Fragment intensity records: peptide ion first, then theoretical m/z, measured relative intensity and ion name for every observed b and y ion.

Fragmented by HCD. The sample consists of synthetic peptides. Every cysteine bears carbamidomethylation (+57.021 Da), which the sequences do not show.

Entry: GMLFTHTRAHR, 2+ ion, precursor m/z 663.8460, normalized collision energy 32
175.119   1000 y1
189.069   130 b2
302.153   200 b3
312.178   80 y2
383.215   110 y3
389.215   70 y6(2+)
439.739   90 y7(2+)
513.273   60 y8(2+)
539.316   40 y4
569.815   50 y9(2+)
576.790   50 b10(2+)
640.364   60 y5
687.328   40 b6
777.423   40 y6
944.477   70 b8
1015.514   60 b9
1025.539   50 y8
1152.573   380 b10

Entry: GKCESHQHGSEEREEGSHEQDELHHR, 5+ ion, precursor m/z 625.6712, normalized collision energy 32
175.119   667 y1
186.124   815 b2
225.122   222 y3(2+)
281.664   148 y4(2+)
312.178   481 y2
346.185   74 y5(2+)
350.148   74 b6(2+)
403.699   74 y6(2+)
414.177   185 b7(2+)
449.237   704 y3
467.728   185 y7(2+)
475.197   74 b4
482.706   185 b8(2+)
511.217   37 b9(2+)
532.249   296 y8(2+)
562.321   333 y4
586.935   111 y14(3+)
594.248   74 b15(3+)
600.779   111 y9(2+)
619.254   370 b11(2+)
629.949   667 y15(3+)
642.266   259 b17(3+)
672.806   74 y11(2+)
672.963   111 y16(3+)
687.952   148 b18(3+)
691.363   259 y5
699.288   333 b6
701.974   111 y17(3+)
720.981   889 y18(3+)
737.327   74 y12(2+)
766.667   1000 y19(3+)
773.653   74 b20(3+)
801.848   37 y13(2+)
806.390   593 y6
809.354   185 y20(3+)
811.995   185 b21(3+)
826.348   37 b14(2+)
827.346   185 b7
855.040   185 y21(3+)
884.051   185 y22(3+)
892.704   37 b23(3+)
934.449   370 y7
962.896   148 b17(2+)
964.405   74 b8
1063.492   148 y8
1080.968   111 y18(2+)

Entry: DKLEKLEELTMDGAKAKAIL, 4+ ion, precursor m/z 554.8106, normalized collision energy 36
132.102   978 y1
244.129   637 b2
245.186   374 y2
307.679   11 b5(2+)
316.223   22 y3
322.229   187 y6(2+)
357.213   297 b3
357.747   55 y7(2+)
364.221   187 b6(2+)
373.546   22 y11(3+)
386.258   1000 y8(2+)
400.555   11 b10(3+)
411.241   33 y12(3+)
428.742   132 b7(2+)
443.771   110 y9(2+)
444.318   66 y4
486.256   330 b4
493.264   132 b8(2+)
509.292   187 y10(2+)
515.355   132 y5
534.964   22 y15(3+)
549.806   110 b9(2+)
559.816   396 y11(2+)
577.662   220 y16(3+)
600.330   143 b10(2+)
614.351   165 b5
616.358   176 y12(2+)
620.676   132 y17(3+)
634.340   22 b17(3+)
658.019   99 b18(3+)
658.371   517 y18(3+)
665.850   88 b11(2+)
680.879   154 y13(2+)
695.714   22 b19(3+)
701.069   11 y19(3+)
723.363   88 b12(2+)
727.435   66 b6
745.400   132 y14(2+)
751.874   33 b13(2+)
771.509   66 y8
801.942   88 y15(2+)
856.477   77 b7
865.990   77 y16(2+)
886.959   22 b16(2+)
930.511   22 y17(2+)
951.006   11 b17(2+)
985.520   33 b8
986.525   33 b18(2+)
987.053   22 y18(2+)
1017.576   22 y10

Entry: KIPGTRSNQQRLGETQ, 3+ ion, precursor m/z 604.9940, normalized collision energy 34
147.076   20 y1
242.186   30 b2
248.124   10 y2
737.871   20 y13(2+)
786.398   1000 y14(2+)
842.940   60 y15(2+)

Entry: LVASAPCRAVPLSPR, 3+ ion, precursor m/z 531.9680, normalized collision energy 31
213.160   90 b2
569.341   60 y5
576.819   80 y10(2+)
612.338   30 y11(2+)
655.854   150 y12(2+)
691.372   1000 y13(2+)
740.906   100 y14(2+)

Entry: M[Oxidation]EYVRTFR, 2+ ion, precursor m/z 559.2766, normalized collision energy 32
175.119   720 y1
277.085   120 b2
290.172   20 y4(2+)
322.187   130 y2
339.706   50 y5(2+)
421.238   1000 y6(2+)
423.235   240 y3
440.149   130 b3
485.759   140 y7(2+)
539.217   30 b4
579.336   30 y4
695.318   30 b5
796.366   30 b6
841.468   40 y6
943.434   100 b7
970.510   20 y7

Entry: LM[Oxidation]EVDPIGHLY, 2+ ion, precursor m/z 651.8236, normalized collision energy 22
182.081   300 y1
261.127   510 b2
295.165   150 y2
390.169   320 b3
432.224   50 y3
489.238   470 b4
504.745   240 b9(2+)
561.287   380 b10(2+)
595.282   340 y10(2+)
604.265   380 b5
699.382   740 y6
814.401   630 b7
871.423   30 b8
913.478   300 y8
1008.482   120 b9
1042.520   1000 y9
1121.566   100 b10
1189.556   50 y10

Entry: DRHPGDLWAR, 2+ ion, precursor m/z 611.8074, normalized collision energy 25
175.119   90 y1
246.156   20 y2
272.135   120 b2
409.194   50 b3
432.235   20 y3
476.243   20 y8(2+)
489.233   10 b8(2+)
545.319   480 y4
554.294   1000 y9(2+)
563.268   30 b5
660.346   10 y5
678.295   420 b6
791.379   10 b7
814.421   80 y7
951.480   160 y8
977.459   10 b8
1048.496   60 b9

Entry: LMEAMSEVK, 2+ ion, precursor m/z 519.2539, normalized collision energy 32
147.113   50 y1
245.132   240 b2
246.181   130 y2
374.174   40 b3
375.224   40 y3
445.212   10 b4
462.256   150 y4
462.712   30 y8(2+)
593.296   140 y5
664.333   360 y6
793.376   1000 y7
924.417   340 y8

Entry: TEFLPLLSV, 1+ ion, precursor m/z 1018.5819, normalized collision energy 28
205.118   30 y2
231.098   200 b2
318.202   120 y3
378.166   560 b3
491.250   160 b4
528.339   1000 y5
588.303   140 b5
641.423   70 y6
701.387   280 b6
814.471   110 b7

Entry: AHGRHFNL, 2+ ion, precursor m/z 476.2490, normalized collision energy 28
132.102   40 y1
209.103   540 b2
246.145   90 y2
280.146   40 b5(2+)
353.680   200 b6(2+)
410.702   660 b7(2+)
422.226   70 b4
440.730   690 y7(2+)
559.285   190 b5
686.373   70 y5
706.353   110 b6
743.395   1000 y6
880.454   40 y7

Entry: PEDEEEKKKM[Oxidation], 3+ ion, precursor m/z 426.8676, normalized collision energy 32
166.053   1000 y1
227.103   452 b2
294.148   645 y2
340.194   194 y5(2+)
342.130   850 b3
422.243   688 y3
469.237   473 y7(2+)
471.172   462 b4
526.750   839 y8(2+)
550.338   495 y4
591.271   903 y9(2+)
600.215   365 b5
679.381   237 y5
808.423   237 y6